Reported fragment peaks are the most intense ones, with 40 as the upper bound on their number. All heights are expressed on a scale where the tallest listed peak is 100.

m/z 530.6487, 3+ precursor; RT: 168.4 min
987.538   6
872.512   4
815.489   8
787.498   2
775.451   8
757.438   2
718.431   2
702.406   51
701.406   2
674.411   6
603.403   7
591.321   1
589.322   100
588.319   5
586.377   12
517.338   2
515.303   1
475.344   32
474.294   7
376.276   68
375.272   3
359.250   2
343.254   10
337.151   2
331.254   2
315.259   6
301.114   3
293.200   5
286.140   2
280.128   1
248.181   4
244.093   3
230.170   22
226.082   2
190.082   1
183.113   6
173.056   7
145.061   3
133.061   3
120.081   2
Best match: (tmt)-IMDLLGDQVK(tmt) (prob. 99%)
Chemical formula: C65[13C]8H126N14[15N]2O20S
Theoretical neutral mass: 1588.9264 Da
Error: -1.3 ppm
Intensity explained: 90%
Bonds covered: 9 of 9
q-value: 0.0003
Protein: Amine oxidase [flavin-containing] A (MAOA, P21397)
Protein positions: 230-239
Measured neutral mass: 1588.924 Da
Order not fixed by the main ion series: none
Annotation: 145.061 (int. GD-28), 173.056 (int. GD), 230.170 (whole tag), 244.093 (int. DQ), 286.140 (int. LGD), 301.114 (int. GDQ), 315.259 (a1), 343.254 (b1), 359.250 (y1-17), 376.276 (y1), 474.294 (b2), 475.344 (y2), 586.377 (y3-17), 589.322 (b3), 603.403 (y3), 674.411 (a4), 701.406 (y4-17), 702.406 (b4), 718.431 (y4), 757.438 (y5-18), 775.451 (y5), 787.498 (a5), 815.489 (b5), 872.512 (b6), 987.538 (b7)

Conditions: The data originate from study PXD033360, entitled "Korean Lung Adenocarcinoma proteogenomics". In terms of species, the sample is from Homo sapiens. Sample details: material: lung tissue; clinical group: never-smoker lung adenocarcinoma without EGFR or ALK alteration; extract: tryptic peptides, high-pH reversed-phase fraction, global proteome; fraction: 14. The proteins were cleaved with trypsin. Spectra were acquired by HCD fragmentation; the instrument was Q Exactive.